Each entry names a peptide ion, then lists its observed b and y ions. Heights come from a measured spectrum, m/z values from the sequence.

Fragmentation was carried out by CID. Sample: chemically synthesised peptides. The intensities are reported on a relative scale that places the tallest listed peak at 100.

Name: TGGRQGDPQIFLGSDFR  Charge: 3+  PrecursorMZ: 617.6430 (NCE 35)
322.187   12% "y2"
336.657   1% "b7++"
421.214   5% "y7++"
437.214   4% "y3"
449.212   16% "b9++"
477.756   3% "y8++"
500.258   2% "b5"
505.754   69% "b10++"
524.246   12% "y4"
557.279   3% "b6"
579.289   72% "b11++"
581.268   94% "y5"
590.311   43% "y10++"
635.831   100% "b12++"
664.341   17% "b13++"
672.306   24% "b7"
676.336   2% "y12++"
694.352   32% "y6"
707.857   7% "b14++"
740.365   2% "y13++"
765.371   17% "b15++"
818.416   5% "y14++"
838.905   7% "b16++"
841.420   43% "y7"
846.926   2% "y15++"
897.417   7% "b9"
954.504   8% "y8"
1010.501   5% "b10"
1157.570   1% "b11"

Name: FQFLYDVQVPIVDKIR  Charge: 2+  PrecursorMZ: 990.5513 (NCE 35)
416.298   7% "y3"
423.203   8% "b3"
531.325   5% "y4"
536.287   5% "b4"
630.393   5% "y5"
699.350   4% "b5"
722.912   3% "y12++"
743.477   2% "y6"
779.454   10% "y13++"
814.377   9% "b6"
840.530   100% "y7"
852.988   24% "y14++"
913.445   9% "b7"
917.017   2% "y15++"
939.599   29% "y8"
1041.504   7% "b8"
1067.657   36% "y9"
1140.572   22% "b9"
1166.726   32% "y10"
1281.753   29% "y11"
1444.816   21% "y12"
1557.900   4% "y13"
1704.968   3% "y14"
1805.984   2% "b15"

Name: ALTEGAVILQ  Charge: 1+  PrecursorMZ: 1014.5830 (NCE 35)
472.240   5% "b5"
543.277   9% "b6"
600.372   5% "y6"
642.346   48% "b7"
729.414   4% "y7"
755.430   98% "b8"
830.462   8% "y8"
868.514   100% "b9"
943.546   2% "y9"